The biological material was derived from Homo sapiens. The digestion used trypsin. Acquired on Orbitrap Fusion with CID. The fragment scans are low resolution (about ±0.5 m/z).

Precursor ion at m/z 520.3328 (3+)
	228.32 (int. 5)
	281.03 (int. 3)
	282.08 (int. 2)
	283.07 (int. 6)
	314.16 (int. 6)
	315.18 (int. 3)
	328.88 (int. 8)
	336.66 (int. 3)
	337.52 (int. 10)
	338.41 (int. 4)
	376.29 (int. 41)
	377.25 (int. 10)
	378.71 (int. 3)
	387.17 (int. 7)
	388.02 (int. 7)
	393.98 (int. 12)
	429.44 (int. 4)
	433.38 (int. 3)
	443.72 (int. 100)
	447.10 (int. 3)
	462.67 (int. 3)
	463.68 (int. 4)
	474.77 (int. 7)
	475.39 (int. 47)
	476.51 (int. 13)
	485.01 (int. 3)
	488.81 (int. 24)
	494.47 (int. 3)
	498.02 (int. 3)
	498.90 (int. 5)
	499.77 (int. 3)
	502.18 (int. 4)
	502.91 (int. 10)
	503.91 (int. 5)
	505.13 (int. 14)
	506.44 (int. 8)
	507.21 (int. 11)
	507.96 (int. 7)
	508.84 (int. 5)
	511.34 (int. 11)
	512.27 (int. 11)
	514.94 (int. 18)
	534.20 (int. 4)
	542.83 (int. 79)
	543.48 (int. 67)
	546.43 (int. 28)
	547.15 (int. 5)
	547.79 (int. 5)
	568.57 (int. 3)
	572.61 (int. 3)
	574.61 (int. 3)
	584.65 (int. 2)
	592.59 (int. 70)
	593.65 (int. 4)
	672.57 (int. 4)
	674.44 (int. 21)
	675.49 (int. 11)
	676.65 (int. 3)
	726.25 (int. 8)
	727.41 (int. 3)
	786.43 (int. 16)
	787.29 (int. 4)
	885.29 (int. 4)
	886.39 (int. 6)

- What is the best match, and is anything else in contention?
  (+229.16)-VPFVNVQAVK(+229.16), probability 90%

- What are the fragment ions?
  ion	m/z
y1	376.29
y1 isotope	377.25
b5++	393.98
b6++	443.72
y2	475.39
y2 isotope	476.51
b7++	507.21
b8++	542.83
y3	546.43
b9++	592.59
b4	672.57
y4	674.44
y4 isotope	675.49
b5	786.43
b5 isotope	787.29